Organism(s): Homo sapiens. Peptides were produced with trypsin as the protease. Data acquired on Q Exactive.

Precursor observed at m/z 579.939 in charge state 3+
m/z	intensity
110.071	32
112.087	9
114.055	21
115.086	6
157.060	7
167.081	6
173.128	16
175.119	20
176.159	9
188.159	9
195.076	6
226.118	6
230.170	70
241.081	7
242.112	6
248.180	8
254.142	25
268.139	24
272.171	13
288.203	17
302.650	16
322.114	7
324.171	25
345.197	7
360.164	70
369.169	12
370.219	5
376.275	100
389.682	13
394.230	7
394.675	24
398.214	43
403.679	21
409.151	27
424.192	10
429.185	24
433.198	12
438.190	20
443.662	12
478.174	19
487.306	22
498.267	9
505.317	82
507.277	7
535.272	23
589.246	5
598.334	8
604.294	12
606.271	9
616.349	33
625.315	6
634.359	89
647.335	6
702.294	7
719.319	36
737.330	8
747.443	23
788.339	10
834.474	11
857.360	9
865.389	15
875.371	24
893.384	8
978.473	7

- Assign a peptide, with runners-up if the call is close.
  * (ac)-AQRHS(ph)DSSLEEK(tmt) (very likely)

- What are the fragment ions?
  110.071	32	H immonium
112.087	9	R-NH3 immonium
114.055	21	b1
115.086	6	unknown
157.060	7	unknown
167.081	6	unknown
173.128	16	unknown
175.119	20	unknown
176.159	9	unknown
188.159	9	unknown
195.076	6	unknown
226.118	6	unknown
230.170	70	tag ion
241.081	7	unknown
242.112	6	b2
248.180	8	unknown
254.142	25	unknown
268.139	24	b4²⁺
272.171	13	unknown
288.203	17	unknown
302.650	16	b5-H3PO4²⁺
322.114	7	unknown
324.171	25	unknown
345.197	7	unknown
360.164	70	b6-H3PO4²⁺
369.169	12	unknown
370.219	5	a3
376.275	100	y1
389.682	13	unknown
394.230	7	unknown
394.675	24	unknown
398.214	43	b3
403.679	21	b7-H3PO4²⁺
409.151	27	b6²⁺
424.192	10	unknown
429.185	24	unknown
433.198	12	unknown
438.190	20	unknown
443.662	12	b7-H2O²⁺
478.174	19	unknown
487.306	22	y2-H2O
498.267	9	unknown
505.317	82	y2
507.277	7	a4
535.272	23	b4
589.246	5	unknown
598.334	8	unknown
604.294	12	b5-H3PO4
606.271	9	unknown
616.349	33	y3-H2O
625.315	6	unknown
634.359	89	y3
647.335	6	unknown
702.294	7	unknown
719.319	36	b6-H3PO4
737.330	8	unknown
747.443	23	y4
788.339	10	unknown
834.474	11	y5
857.360	9	unknown
865.389	15	unknown
875.371	24	unknown
893.384	8	b8-H3PO4
978.473	7	unknown

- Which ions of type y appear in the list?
  y1, y2, y3, y4 and y5.